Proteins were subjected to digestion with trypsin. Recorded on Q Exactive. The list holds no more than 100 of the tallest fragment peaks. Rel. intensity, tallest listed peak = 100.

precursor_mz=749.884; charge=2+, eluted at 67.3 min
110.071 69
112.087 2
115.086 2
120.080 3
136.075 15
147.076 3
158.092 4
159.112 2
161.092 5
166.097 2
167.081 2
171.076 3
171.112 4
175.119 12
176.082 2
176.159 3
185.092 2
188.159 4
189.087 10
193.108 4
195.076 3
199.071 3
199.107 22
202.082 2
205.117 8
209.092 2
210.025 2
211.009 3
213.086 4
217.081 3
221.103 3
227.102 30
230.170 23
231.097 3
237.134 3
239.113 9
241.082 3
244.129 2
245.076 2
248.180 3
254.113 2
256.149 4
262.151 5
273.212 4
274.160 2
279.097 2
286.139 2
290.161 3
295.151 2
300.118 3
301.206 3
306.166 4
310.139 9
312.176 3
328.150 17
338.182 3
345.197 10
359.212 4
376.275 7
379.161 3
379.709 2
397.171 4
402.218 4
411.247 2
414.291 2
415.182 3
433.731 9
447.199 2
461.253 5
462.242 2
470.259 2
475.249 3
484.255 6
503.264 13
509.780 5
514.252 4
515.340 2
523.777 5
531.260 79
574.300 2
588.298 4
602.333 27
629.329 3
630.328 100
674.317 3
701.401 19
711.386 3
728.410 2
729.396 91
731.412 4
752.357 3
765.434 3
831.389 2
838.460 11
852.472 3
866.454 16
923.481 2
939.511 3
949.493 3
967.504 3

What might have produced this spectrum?
  (tmt)-N(deam)GEVVHTPETSV [confident, 99%]

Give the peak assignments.
110.071 (imm. H), 161.092 (int(TS-CO)), 171.076 (int(TS-H2O)), 171.112 (int(TP-CO)), 189.087 (int(TS)), 199.107 (int(TP)), 205.117 (y2), 209.092 (int(PE-H2O)), 213.086 (int(ET-H2O)), 221.103 (int(HT-H2O)), 227.102 (int(PE)), 230.170 (tag ion), 231.097 (int(ET)), 237.134 (int(VH)), 239.113 (int(HT)), 286.139 (int(GEV)), 306.166 (y3), 310.139 (int(TPE-H2O)), 328.150 (int(TPE)), 338.182 (int(VHT)), 345.197 (b1), 402.218 (b2), 415.182 (int(PETS)), 433.731 (b6²⁺), 475.249 (b7-H2O²⁺), 484.255 (b7²⁺), 503.264 (a3), 514.252 (y5-H2O), 523.777 (b8-H2O²⁺), 531.260 (b3), 588.298 (b9-H2O²⁺), 602.333 (a4), 630.328 (b4), 701.401 (a5), 711.386 (b5-H2O), 729.396 (b5), 752.357 (y7-H2O), 838.460 (a6), 866.454 (b6), 939.511 (a7), 949.493 (b7-H2O), 967.504 (b7)

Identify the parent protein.
Monocarboxylate transporter 4 (SLC16A3, O15427), residues 454 to 465.